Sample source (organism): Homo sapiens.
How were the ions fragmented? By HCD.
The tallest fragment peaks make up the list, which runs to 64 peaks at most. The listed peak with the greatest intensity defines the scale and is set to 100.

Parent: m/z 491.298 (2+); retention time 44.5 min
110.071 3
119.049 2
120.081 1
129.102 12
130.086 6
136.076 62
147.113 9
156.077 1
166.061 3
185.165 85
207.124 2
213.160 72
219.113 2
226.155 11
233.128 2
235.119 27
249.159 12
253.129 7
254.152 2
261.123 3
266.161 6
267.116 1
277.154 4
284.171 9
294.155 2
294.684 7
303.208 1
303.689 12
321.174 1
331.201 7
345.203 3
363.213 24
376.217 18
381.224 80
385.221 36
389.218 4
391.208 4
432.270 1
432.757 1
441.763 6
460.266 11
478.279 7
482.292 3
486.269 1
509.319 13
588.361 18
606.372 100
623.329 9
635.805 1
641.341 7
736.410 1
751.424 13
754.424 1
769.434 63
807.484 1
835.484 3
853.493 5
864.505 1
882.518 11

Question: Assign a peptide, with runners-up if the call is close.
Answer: VLYPKPHK 0.99

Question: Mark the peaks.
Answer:
immonium H 110.071
y1-H2O 129.102
y1-NH3 130.086
immonium Y 136.076
y1 147.113
a2 185.165
int(PH-CO) 207.124
b2 213.160
int(PK) 226.155
int(YP-CO) 233.128
int(PH) 235.119
int(LY-CO) 249.159
int(YP) 261.123
y2-H2O 266.161
int(LY) 277.154
y2 284.171
y5++ 303.689
y3-H2O 363.213
y3 381.224
y6++ 385.221
int(YPK) 389.218
y7++ 441.763
int(PKPH) 460.266
prec-H2O++ 482.292
int(YPKP) 486.269
y4 509.319
y5 606.372
y6 769.434
a7 807.484
b7 835.484
y7 882.518

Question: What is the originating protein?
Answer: Interleukin-1 receptor-like 2 (IL1RL2, Q9HB29), residues 387 to 394.

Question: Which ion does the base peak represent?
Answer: The identity of the m/z 606.372 peak is y5: the last 5 residues (PKPHK), charge 1+.

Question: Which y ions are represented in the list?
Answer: y1, y2, y3, y4, y5, y6 and y7.